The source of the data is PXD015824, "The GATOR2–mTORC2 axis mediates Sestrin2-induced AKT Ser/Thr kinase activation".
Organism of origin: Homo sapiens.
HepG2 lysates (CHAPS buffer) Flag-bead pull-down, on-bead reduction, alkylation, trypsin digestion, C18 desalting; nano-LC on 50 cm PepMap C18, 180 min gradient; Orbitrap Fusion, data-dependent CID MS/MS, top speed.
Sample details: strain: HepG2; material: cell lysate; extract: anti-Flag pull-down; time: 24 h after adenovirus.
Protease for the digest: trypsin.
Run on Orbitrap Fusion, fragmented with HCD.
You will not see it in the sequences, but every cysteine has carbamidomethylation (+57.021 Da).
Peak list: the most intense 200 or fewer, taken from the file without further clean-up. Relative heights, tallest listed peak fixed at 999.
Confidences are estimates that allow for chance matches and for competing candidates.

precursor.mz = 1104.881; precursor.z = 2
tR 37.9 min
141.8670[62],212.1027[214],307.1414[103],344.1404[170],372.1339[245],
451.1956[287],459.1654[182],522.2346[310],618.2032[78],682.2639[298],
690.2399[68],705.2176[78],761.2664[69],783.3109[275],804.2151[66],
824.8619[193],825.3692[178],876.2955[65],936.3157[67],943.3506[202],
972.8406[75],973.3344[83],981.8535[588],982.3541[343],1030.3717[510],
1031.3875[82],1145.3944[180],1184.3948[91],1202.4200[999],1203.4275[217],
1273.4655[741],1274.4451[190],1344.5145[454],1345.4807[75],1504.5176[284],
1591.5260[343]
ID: MDPNCSCAAGDSCTCAGSCK
Reliability: 99%
Modifications: only the fixed ones
Formula: C79H129N27O35S6
Protein match: Metallothionein-2 (MT2A, P02795)
Location: 1-20
Measured neutral mass: 2207.747 Da
Identified fragments:
212.10 → internal PN
307.14 → y_2
372.13 → internal PNC
451.20 → y_4
459.17 → internal PNCS
522.23 → y_5
618.20 → b_5
682.26 → y_6
783.31 → y_7
876.30 → y_16²⁺
936.32 → b_8
943.35 → y_8
972.84 → y_18-H2O²⁺
973.33 → y_18-H2O²⁺ M+1
981.85 → y_18²⁺
982.35 → y_18²⁺ M+1
1030.37 → y_9
1145.39 → y_10
1184.39 → y_11-H2O
1202.42 → y_11
1203.43 → y_11 M+1
1273.47 → y_12
1344.51 → y_13
1504.52 → y_14
1591.53 → y_15